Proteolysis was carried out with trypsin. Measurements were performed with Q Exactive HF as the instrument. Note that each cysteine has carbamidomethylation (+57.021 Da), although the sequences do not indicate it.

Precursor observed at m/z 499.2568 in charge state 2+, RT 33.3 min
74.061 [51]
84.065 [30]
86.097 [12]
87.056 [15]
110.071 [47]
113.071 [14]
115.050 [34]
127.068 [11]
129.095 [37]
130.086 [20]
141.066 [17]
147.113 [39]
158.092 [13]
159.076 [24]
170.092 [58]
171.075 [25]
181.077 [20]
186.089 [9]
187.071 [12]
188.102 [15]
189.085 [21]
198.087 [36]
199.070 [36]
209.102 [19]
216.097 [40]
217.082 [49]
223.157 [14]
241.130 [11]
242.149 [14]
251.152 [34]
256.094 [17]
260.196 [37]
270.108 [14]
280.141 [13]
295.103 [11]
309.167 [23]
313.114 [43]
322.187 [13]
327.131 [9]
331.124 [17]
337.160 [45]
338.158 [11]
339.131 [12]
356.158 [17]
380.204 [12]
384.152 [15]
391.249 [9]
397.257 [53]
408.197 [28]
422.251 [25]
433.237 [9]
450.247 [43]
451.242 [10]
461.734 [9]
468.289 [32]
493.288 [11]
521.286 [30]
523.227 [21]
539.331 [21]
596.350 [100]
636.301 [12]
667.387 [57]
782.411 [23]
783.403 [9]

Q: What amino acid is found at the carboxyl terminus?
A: Residue: lysine (K).

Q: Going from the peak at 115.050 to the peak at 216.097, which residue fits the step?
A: Spacing 101.047 -> threonine (T), residue mass 101.048.

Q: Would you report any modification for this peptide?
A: No modifications to list.

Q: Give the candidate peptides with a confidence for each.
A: GGTDAGAAHLK, 99%

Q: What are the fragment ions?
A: 74.061 = imm. T, 86.097 = imm. L/I, 87.056 = a2, 110.071 = imm. H, 115.050 = b2, 130.086 = y1-NH3, 141.066 = int(GT-H2O), 147.113 = y1, 159.076 = int(GT), 187.071 = int(DA), 188.102 = a3, 198.087 = b3-H2O, 199.070 = int(TD-H2O), 209.102 = int(AH), 216.097 = b3, 217.082 = int(TD), 223.157 = int(HL-CO), 251.152 = int(HL), 260.196 = y2, 280.141 = int(AAH), 313.114 = b4-H2O, 322.187 = int(AHL), 331.124 = b4, 337.160 = int(GAAH), 384.152 = b5-H2O, 397.257 = y3, 468.289 = y4, 539.331 = y5, 596.350 = y6, 667.387 = y7, 782.411 = y8

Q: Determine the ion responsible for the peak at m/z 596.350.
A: m/z: 596.350 | Ion: y6 | Description: the last 6 residues (GAAHLK), charge 1+